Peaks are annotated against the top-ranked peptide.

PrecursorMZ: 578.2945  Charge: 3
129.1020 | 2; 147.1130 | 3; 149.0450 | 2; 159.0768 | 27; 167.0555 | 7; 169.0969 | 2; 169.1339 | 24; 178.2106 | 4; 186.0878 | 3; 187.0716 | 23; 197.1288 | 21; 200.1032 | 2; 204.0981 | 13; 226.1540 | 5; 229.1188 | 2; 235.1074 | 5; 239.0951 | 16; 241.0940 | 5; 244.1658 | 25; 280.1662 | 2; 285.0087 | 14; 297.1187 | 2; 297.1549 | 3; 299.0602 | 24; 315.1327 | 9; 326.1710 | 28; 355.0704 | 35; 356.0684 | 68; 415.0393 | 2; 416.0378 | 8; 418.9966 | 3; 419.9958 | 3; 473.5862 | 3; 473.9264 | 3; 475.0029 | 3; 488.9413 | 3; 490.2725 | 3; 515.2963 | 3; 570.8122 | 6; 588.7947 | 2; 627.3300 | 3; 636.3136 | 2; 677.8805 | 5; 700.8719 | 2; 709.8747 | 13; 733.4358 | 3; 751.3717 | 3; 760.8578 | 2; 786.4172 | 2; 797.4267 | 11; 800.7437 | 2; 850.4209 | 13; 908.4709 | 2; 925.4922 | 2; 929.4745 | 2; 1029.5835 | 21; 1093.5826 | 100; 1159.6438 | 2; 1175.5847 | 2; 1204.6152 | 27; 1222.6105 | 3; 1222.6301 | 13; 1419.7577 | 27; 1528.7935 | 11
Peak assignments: 1093.5826 is y10, 326.1710 is int(PVE), 159.0768 is a2, 1204.6152 is y11-H2O, 244.1658 is y2, 187.0716 is b2, 1029.5835 is y10-CH4SO, 1222.6301 is y11, 709.8747 is y13²⁺, 797.4267 is y7, 1528.7935 is y14-H2O, 315.1327 is b3, 226.1540 is y2-H2O, 677.8805 is y13-CH4SO²⁺, 627.3300 is y5, 733.4358 is y7-CH4SO, 490.2725 is y4, 297.1549 is int(AQP), 147.1130 is y1, 473.5862 is y13³⁺, 908.4709 is y8-NH3, 129.1020 is y1-H2O, 925.4922 is y8, 700.8719 is y13-H2O²⁺, 297.1187 is b3-H2O
Call: DAQPVEPAQGLHM[Oxidation]VPK
Confidence: confident, 99%
Next best: nothing close
Elemental formula: C75H121N21O24S
Calculated monoisotopic mass: 1731.8614 Da
Precursor mass error: +0.2 ppm
Explained intensity: 50%
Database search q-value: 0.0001
Protein's organism: Trichoplusia ni
Precursor neutral mass: 1731.862 Da
Order taken from the database: D1-A2, P4-V5, P7-A8, G10-L11, M13-V14

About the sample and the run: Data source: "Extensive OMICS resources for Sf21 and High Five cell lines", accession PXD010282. Species in the dataset: Spodoptera frugiperda and Trichoplusia ni. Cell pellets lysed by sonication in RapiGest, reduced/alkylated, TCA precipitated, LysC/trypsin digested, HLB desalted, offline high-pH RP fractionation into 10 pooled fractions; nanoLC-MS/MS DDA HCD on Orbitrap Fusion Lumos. Sample conditions: strain: High Five; material: cells; extract: tryptic peptides, high pH reversed-phase prefractionated; method: MaxQuant Andromeda peak list, HCD FTMS. Proteolysis was carried out with trypsin. Where isotope peaks gave a fragment's charge, it was converted to its singly charged m/z.